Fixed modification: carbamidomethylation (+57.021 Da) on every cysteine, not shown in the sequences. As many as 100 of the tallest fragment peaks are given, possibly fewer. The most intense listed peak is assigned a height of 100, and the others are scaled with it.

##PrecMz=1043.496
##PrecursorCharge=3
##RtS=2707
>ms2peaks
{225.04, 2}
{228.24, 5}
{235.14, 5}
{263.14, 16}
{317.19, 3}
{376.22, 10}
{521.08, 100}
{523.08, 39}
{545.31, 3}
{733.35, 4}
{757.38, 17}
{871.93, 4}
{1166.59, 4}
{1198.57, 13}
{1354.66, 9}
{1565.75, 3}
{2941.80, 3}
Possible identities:
  VYLANGDPEGAAEVVAM(+15.99)APADAKDPDLDAAR	high
Elemental formula: C133H210N36O49S
Calculated mass: 3127.4768 Da
Intensity explained: 34%
Backbone bonds with an ion: 7 of 30
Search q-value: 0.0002
From protein: Thioredoxin (CCNA_00109, A0A0H3C5Z7)
Residues: 173-203
Taxon: Caulobacter vibrioides
Order taken from the database: V1-Y2, A4-D7, P8-A18, P19-D24, P25-D26, L27-D28, A29-R31
Matched peaks: 757.38 [y7], 263.14 [b2], 1198.57 [y24++], 376.22 [b3], 1354.66 [y13], 235.14 [a2], 733.35 [b7], 317.19 [y3], 545.31 [y5]

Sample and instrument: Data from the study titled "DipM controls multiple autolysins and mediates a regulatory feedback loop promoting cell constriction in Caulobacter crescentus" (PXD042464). In terms of species, the sample is from Caulobacter vibrioides. Sample conditions: strain: NA1000 derivative; material: cells; extract: anti-FLAG co-immunoprecipitation after formaldehyde crosslinking. The enzyme used for digestion was trypsin. Mass spectrometer: Q Exactive Plus. Fragmentation method: HCD.